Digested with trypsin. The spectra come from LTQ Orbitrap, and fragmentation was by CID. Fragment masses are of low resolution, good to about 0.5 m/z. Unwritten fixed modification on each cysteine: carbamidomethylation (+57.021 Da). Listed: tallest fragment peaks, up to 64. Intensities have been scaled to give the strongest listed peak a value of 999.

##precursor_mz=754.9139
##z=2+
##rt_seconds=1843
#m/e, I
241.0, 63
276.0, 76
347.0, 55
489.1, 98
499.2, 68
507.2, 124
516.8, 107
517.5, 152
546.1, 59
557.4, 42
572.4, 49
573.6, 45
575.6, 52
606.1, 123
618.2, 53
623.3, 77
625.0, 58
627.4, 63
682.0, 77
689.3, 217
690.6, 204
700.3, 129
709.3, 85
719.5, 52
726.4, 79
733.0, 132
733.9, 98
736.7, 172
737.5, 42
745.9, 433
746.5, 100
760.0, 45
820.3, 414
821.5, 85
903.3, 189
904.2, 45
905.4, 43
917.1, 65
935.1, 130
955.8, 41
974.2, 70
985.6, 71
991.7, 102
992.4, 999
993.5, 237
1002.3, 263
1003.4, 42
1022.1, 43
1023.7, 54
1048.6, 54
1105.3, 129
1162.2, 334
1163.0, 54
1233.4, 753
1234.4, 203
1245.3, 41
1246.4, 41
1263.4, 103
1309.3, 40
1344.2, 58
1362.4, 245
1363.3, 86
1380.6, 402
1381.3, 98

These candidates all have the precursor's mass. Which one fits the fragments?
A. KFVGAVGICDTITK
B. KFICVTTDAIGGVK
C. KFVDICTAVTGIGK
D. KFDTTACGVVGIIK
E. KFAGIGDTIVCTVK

The answer is E.

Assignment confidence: 99%
Marked peaks: {"y(9)": 992.4, "y(12)": 1233.4, "prec-H2O(2+)": 745.9, "y(7)": 820.3, "y(13)": 1380.6, "y(11)": 1162.2, "b(10)": 1002.3, "b(13)": 1362.4, "y(9) isotope": 993.5, "b(7)": 689.3, "y(13)(2+)": 690.6, "y(12) isotope": 1234.4, "b(9)": 903.3, "y(8)": 935.1, "y(10)": 1105.3, "y(4)": 507.2, "y(5)": 606.1, "b(12)": 1263.4, "prec-NH3(2+)": 746.5, "a(5) or y(4)-H2O": 489.1, "b(13) isotope": 1363.3, "b(2)": 276.0, "b(5)-H2O": 499.2, "y(8)-H2O": 917.1, "a(6)": 546.1, "b(9) isotope": 904.2, "b(10) isotope": 1003.4, "b(12)-H2O": 1245.3}